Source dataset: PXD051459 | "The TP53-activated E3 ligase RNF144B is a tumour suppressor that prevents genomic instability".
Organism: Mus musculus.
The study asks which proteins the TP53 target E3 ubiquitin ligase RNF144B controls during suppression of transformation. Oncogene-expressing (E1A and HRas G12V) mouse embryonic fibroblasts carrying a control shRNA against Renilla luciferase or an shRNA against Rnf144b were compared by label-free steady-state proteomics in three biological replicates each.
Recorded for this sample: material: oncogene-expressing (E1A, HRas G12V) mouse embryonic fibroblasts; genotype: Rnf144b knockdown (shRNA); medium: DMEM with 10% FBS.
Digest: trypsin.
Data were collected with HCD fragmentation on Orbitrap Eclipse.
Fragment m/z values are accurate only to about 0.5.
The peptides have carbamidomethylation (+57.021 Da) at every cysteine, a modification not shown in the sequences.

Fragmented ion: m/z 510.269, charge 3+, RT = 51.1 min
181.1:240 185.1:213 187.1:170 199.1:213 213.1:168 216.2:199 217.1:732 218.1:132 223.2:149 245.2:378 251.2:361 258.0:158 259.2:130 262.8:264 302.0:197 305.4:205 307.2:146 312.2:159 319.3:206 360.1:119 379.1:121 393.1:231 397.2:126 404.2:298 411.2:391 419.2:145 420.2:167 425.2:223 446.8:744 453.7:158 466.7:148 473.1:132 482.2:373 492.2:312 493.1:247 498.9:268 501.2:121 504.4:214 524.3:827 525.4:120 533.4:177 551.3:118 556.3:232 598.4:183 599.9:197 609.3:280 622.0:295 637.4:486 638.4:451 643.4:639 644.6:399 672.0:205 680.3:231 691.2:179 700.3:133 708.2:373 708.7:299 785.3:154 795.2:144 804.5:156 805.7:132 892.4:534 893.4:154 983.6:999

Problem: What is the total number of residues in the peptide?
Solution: It has 12 residues.

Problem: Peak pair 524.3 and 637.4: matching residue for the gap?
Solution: Gap: 113.1 | Match: leucine or isoleucine (L/I) | Residue mass: 113.1

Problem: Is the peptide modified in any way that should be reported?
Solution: No.

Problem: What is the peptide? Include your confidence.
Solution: ERTHLPDFLICK
Match probability: 0.99

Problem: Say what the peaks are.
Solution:
307.2: y2
420.2: y3
533.4: y4
680.3: y5
892.4: y7
446.8: y7^2
700.3: y11^2
524.3: b4
262.8: b4^2
637.4: b5
319.3: b5^2
425.2: b7^2
498.9: b8^2
504.4: p-H2O^3
525.4: b4 iso1
893.4: y7 iso1

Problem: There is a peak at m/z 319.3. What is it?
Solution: The annotation at m/z 319.3 is b5^2, which stands for the first 5 residues (ERTHL), charge 2+.

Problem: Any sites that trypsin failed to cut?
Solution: The missed-cleavage count is 1, with no cut after R2.

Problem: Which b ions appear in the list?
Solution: b4, b5, b7 and b8.